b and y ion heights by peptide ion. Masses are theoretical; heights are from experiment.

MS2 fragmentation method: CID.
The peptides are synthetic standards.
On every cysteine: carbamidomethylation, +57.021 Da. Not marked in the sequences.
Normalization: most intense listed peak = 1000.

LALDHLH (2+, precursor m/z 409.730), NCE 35
```text
156.077=110 = y1
185.128=380 = b2
261.127=20 = y4^2
269.161=60 = y2
298.213=50 = b3
317.669=650 = y5^2
353.188=460 = y6^2
521.247=330 = y4
550.298=50 = b5
634.331=1000 = y5
663.382=130 = b6
705.368=190 = y6
```

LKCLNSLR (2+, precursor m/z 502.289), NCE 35
```text
175.119=60 = y1
242.186=130 = b2
245.143=20 = y4^2
258.154=30 = b4^2
288.203=100 = y2
315.176=10 = b5^2
358.692=20 = b6^2
375.235=60 = y3
381.700=100 = y6^2
402.217=120 = b3
415.234=50 = b7^2
445.747=320 = y7^2
489.278=170 = y4
515.301=20 = b4
602.362=180 = y5
629.344=30 = b5
716.376=110 = b6
762.393=1000 = y6
829.460=60 = b7
890.488=10 = y7
```

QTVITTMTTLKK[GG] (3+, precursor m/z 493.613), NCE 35
```text
195.129=10 = y2^2
230.114=70 = b2
251.671=10 = y3^2
261.156=220 = y1
302.195=160 = y4^2
329.182=50 = b3
352.719=420 = y5^2
389.251=380 = y2
418.239=370 = y6^2
442.266=70 = b4
468.763=1000 = y7^2
502.335=540 = y3
519.287=910 = y8^2
543.314=40 = b5
575.829=530 = y9^2
603.382=670 = y4
625.363=210 = y10^2
644.361=150 = b6
675.887=60 = y11^2
704.430=710 = y5
775.402=100 = b7
835.471=90 = y6
876.450=10 = b8
936.518=20 = y7
1037.566=10 = y8
1090.581=10 = b10
```

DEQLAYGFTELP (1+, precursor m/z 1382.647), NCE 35
```text
720.320=10 = b6
826.398=10 = y7
924.410=70 = b8
1025.457=30 = b9
1154.500=130 = b10
1267.584=1000 = b11
```

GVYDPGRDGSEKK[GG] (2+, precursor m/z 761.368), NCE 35
```text
261.156=40 = y1
389.251=20 = y2
435.187=20 = b4
544.278=1000 = y9^2
601.792=20 = y10^2
662.347=50 = y5
683.323=20 = y11^2
732.857=20 = y12^2
745.363=10 = b7
860.390=40 = b8
1087.549=100 = y9
1133.486=20 = b11
1202.576=10 = y10
1261.581=50 = b12
```

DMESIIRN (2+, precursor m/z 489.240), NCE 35
```text
247.075=307 = b2
258.169=11 = y4^2
289.162=409 = y2
366.206=80 = y6^2
376.117=466 = b3
402.246=1000 = y3
423.213=409 = b7^2
431.726=284 = y7^2
463.149=670 = b4
515.330=216 = y4
576.233=511 = b5
602.362=727 = y5
689.317=341 = b6
731.405=602 = y6
845.419=943 = b7
862.445=11 = y7
```

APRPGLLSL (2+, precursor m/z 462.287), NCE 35
```text
132.102=20 = y1
219.134=440 = y2
325.198=130 = b3
332.218=90 = y3
353.224=140 = b7^2
396.740=1000 = b8^2
426.769=60 = y8^2
445.302=40 = y4
479.272=10 = b5
592.357=280 = b6
599.376=150 = y6
705.441=860 = b7
755.477=20 = y7
792.473=220 = b8
```

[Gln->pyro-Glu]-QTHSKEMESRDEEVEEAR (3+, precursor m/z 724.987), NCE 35
```text
246.156=220 = y2
350.146=130 = b3
375.199=80 = y3
437.178=110 = b4
488.715=10 = y8^2
504.241=40 = y4
565.273=70 = b5
566.765=40 = y9^2
599.269=50 = b10^2
603.310=110 = y5
610.281=1000 = y10^2
656.783=130 = b11^2
674.802=90 = y11^2
694.315=60 = b6
732.352=70 = y6
740.323=330 = y12^2
785.826=110 = b13^2
804.844=560 = y13^2
825.356=30 = b7
835.360=80 = b14^2
861.395=110 = y7
868.891=430 = y14^2
899.881=170 = b15^2
912.407=700 = y15^2
954.399=210 = b8
964.402=590 = b16^2
976.422=80 = y8
980.937=10 = y16^2
999.921=60 = b17^2
```

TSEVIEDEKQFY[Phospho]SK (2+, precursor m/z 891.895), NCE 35
```text
318.130=150 = b3
417.198=320 = b4
477.174=500 = y3
516.248=20 = b9^2
530.282=190 = b5
562.737=60 = y8^2
624.243=570 = y4
627.258=60 = y9^2
659.325=100 = b6
683.800=330 = y10^2
733.334=590 = y11^2
752.302=100 = y5
774.352=280 = b7
775.327=60 = b12^2
797.855=320 = y12^2
818.843=80 = b13^2
841.371=220 = y13^2
880.396=420 = y6
903.394=130 = b8
1009.439=640 = y7
1031.489=140 = b9
1124.466=1000 = y8
1159.548=350 = b10
1253.509=700 = y9
1306.616=470 = b11
1366.593=830 = y10
1465.661=80 = y11
1549.646=370 = b12
1594.704=20 = y12
1636.678=120 = b13
```